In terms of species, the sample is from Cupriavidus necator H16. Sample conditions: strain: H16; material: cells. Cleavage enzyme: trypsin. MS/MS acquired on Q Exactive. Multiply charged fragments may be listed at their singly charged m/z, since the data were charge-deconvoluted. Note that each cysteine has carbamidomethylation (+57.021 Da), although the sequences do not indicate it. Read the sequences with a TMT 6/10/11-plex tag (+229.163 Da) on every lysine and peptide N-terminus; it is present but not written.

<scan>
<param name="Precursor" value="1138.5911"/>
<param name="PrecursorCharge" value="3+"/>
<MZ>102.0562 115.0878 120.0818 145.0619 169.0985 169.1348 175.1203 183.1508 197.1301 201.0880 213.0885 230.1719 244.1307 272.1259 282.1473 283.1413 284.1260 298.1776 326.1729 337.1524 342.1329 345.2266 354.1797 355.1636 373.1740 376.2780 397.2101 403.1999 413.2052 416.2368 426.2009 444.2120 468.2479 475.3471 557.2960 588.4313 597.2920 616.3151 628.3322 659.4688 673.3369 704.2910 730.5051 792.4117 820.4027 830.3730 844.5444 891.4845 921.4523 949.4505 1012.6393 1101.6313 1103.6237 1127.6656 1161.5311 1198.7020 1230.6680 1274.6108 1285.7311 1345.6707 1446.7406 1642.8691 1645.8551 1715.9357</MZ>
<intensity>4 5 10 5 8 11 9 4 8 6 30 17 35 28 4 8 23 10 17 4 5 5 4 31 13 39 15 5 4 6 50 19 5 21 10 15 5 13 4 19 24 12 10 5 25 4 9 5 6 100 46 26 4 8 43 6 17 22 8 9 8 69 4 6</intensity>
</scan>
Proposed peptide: ADAEGFEPDLAAELIPVTDEPIATSTSVGLR
Chance of being right: 0.99
PTMs: only the fixed ones; Elemental formula: C147[13C]4H242N35[15N]O53; Calculated monoisotopic mass: 3412.7453 Da; Precursor error: +1.8 ppm; Matched intensity: 54%; Bond coverage: 15 of 30; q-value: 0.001; Protein match: RNA polymerase sigma factor RpoS (rpoS, Q0K953); Position in protein: 34-64; Protein's organism: Cupriavidus necator; Order taken from the database: A1-D2, A3-E4, P8-D9, A12-I15, P16-V17, T18-D19, P21-I22, A23-V28, G29-L30
Matched peaks:
  102.0562 immonium E
  120.0818 immonium F
  175.1203 y1
  230.1719 cleaved tag
  244.1307 int(SVG)
  272.1259 int(AAE)
  298.1776 int(PVT)
  326.1729 int(PDL)
  342.1329 int(EPD)
  345.2266 y3
  397.2101 int(PDLA)
  413.2052 int(PVTD)
  416.2368 b2
  468.2479 int(PDLAA)
  597.2920 int(PDLAAE)
  616.3151 b4
  673.3369 b5
  792.4117 a6
  820.4027 b6
  891.4845 y9
  921.4523 a7
  949.4505 b7
  1101.6313 y11
  1161.5311 b9
  1230.6680 y12
  1274.6108 b10
  1345.6707 b11
  1446.7406 y14
  1642.8691 y16